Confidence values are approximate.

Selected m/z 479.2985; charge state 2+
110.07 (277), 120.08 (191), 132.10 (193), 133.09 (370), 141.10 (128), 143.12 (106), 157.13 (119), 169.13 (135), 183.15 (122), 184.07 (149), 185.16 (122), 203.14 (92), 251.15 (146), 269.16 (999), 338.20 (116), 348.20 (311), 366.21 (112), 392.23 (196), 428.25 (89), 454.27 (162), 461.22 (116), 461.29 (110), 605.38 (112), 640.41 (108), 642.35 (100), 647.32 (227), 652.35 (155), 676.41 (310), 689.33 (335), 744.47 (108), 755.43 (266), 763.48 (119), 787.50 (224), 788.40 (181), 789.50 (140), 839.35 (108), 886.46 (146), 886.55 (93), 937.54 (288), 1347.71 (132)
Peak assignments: y(5) at 605.38, y(6) +A at 676.41, y(7) +L at 789.50, y(8) +P at 886.55, a(2) at 141.10, F immonium at 120.08
ID: APLAVLRAF (prob. 90%)
Mass error: +1.8 ppm
Intensity explained: 13%
Bonds covered: 4 of 8
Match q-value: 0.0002
Measured neutral mass: 956.582 Da
Order not shown by the fragments: V5-F9

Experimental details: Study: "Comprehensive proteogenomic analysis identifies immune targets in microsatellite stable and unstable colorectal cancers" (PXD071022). Biological source: Homo sapiens. The sample: material: primary tumor tissue (colon); clinical group: colorectal adenocarcinoma; extract: HLA class I peptides (W6/32 immunoprecipitation). Protease digestion: not performed. Acquisition instrument: Orbitrap Ascend.